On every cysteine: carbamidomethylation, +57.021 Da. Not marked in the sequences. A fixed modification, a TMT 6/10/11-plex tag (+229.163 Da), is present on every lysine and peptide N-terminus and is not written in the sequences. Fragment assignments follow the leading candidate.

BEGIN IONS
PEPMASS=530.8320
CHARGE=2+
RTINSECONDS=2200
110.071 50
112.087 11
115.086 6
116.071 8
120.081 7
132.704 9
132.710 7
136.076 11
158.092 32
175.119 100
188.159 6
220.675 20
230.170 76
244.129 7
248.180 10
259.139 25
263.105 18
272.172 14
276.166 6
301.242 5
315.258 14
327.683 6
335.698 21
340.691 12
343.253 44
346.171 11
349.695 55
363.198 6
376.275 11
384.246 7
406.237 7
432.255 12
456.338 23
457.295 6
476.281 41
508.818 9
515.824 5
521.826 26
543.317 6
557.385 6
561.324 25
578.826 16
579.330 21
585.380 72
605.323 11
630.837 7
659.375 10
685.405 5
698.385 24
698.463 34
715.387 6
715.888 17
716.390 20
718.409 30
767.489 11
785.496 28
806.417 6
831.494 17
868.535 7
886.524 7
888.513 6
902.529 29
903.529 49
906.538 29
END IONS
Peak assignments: 175.119 (y1 +R), 276.166 (y2 +T), 363.198 (y3 +S), 476.281 (y4 +L), 605.323 (y5 +E), 718.409 (y6 +L), 343.253 (b1 +L), 456.338 (b2 +L), 585.380 (b3 +E), 698.463 (b4 +L), 785.496 (b5 +S), 158.092 (y1-NH3), 259.139 (y2-NH3), 346.171 (y3-NH3), 767.489 (b5-H2O), 868.535 (b6-H2O), 315.258 (a1), 557.385 (a3), 521.826 (p-H2O++), 112.087 (Imm-R-NH3), 230.170 (tag ion)
Candidate sequences:
- LLELSTR - 99%
PTMs: only the fixed ones
Elemental formula: C44[13C]4H86N11[15N]O14
Error: +0.3 ppm
Explained intensity: 49%
Bonds covered: 6 of 6
Neutral mass: 1059.649 Da

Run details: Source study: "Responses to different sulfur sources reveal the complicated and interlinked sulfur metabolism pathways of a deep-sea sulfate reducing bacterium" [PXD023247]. Source species: Oceanidesulfovibrio marinus. Peptides were generated by digestion with trypsin. MS/MS on Q Exactive Plus, fragmentation by HCD.